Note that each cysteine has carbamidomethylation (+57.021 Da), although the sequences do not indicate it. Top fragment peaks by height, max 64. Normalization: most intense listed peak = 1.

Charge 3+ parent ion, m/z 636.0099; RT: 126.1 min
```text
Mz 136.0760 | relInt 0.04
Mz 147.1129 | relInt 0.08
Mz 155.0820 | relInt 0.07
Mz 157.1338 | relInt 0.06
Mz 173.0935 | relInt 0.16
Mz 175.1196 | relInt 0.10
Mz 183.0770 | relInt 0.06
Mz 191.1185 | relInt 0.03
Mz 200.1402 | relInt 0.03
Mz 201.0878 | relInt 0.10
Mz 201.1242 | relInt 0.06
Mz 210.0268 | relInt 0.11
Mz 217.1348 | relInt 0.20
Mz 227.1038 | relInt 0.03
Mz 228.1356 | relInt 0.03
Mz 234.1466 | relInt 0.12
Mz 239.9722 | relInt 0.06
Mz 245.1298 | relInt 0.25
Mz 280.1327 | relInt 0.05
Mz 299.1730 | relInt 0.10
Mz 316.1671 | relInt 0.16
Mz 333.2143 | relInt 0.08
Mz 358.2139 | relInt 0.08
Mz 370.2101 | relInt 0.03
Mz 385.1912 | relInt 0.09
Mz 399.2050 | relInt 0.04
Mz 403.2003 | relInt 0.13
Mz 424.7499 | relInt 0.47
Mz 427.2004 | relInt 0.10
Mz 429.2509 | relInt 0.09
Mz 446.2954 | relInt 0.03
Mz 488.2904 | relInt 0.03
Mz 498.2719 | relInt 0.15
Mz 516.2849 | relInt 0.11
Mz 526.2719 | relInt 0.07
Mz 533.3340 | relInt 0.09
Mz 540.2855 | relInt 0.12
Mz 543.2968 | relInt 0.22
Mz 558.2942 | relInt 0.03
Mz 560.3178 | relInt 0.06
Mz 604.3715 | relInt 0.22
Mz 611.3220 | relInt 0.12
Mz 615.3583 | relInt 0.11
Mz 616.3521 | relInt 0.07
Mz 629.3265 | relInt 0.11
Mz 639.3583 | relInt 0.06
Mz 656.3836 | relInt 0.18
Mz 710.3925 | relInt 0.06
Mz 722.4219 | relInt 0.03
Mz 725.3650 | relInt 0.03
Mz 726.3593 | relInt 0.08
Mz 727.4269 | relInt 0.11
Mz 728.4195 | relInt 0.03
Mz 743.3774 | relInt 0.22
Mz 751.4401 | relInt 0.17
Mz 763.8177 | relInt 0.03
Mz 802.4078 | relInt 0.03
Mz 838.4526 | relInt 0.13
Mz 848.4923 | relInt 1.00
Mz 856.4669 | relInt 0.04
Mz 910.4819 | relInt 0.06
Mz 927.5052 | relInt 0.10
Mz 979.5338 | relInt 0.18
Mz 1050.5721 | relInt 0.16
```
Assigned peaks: 848.4923: y8, 424.7499: y8++, 245.1298: internal PF, 543.2968: internal PFLAN, 604.3715: y6, 743.3774: b7, 217.1348: internal PF-CO, 656.3836: internal PFLANI, 979.5338: y9, 751.4401: y7, 173.0935: a2, 316.1671: internal APF, 1050.5721: y10, 403.2003: internal PFAS, 838.4526: b8-H2O, 234.1466: y2, 540.2855: b5-H2O, 611.3220: b6-H2O, 629.3265: b6, 615.3583: internal PFASIV, 516.2849: internal PFASI, 299.1730: internal LAN, 201.0878: b2, 927.5052: b9, 427.2004: b4-H2O, 429.2509: internal APFL, 533.3340: y5, 147.1129: y1, 358.2139: internal PFL, 333.2143: y3, 726.3593: b7-NH3, 183.0770: b2-H2O, 639.3583: y12++, 201.1242: internal SI, 910.4819: b9-NH3, 280.1327: b3-H2O, 856.4669: b8, 446.2954: y4, 725.3650: b7-H2O, 558.2942: b5, 200.1402: internal NI-CO, 228.1356: internal NI, 370.2101: internal ANIA
Candidates, best first:
* EAPFLANIAMPFASIVSK | 0.99
Formula: C89H140N20O24S
Calculated monoisotopic mass: 1905.0070 Da
Precursor mass error: +0.5 ppm
Intensity explained: 82%
Bonds covered: 14 of 17
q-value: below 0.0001

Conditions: The protease here was trypsin. Data acquired on Q Exactive.